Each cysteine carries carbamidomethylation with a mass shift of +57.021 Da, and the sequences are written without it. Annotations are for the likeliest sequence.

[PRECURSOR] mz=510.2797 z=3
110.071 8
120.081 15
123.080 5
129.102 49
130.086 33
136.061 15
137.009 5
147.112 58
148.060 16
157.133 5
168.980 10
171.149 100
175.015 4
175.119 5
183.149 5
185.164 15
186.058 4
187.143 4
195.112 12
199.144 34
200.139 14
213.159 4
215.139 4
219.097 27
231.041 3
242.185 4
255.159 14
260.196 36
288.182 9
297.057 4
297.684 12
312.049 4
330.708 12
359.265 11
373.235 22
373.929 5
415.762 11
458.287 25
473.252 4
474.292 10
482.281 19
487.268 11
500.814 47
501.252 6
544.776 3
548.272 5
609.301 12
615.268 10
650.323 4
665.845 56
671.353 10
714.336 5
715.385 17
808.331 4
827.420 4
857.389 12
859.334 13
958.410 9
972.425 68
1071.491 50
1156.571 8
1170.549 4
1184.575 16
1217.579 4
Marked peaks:
147.112 → y1+ +K
260.196 → y2+ +L
359.265 → y3+ +V
474.292 → y4+ +D
487.268 → y8++
544.776 → y9++ +D
609.301 → y10++ +E
665.845 → y11++ +I
715.385 → y12++ +V
199.144 → b2+ +VV
827.420 → b7+
1170.549 → b10+ +IDD
129.102 → y1-H2O+
130.086 → y1-NH3+
242.185 → y2-H2O+
171.149 → a2+
Likeliest peptide: VVIEDDRIDDVLK 0.99
Modified residues: none
Elemental formula: C66H113N17O24
Monoisotopic mass: 1527.8144 Da
Precursor mass error: +1.9 ppm
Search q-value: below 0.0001
Neutral mass: 1527.817 Da
Order taken from the database: D6-R7, I8-D9

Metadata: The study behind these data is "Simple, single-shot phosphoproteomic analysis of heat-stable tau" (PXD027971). Species in the dataset: Macaca mulatta and Rattus norvegicus. Experimental condition: material: dorsolateral prefrontal cortex; time: 7 years of age; age group: young; extract: heat-stable fraction, total lysate (unenriched). Proteins were cut into peptides with trypsin. Run on Q Exactive.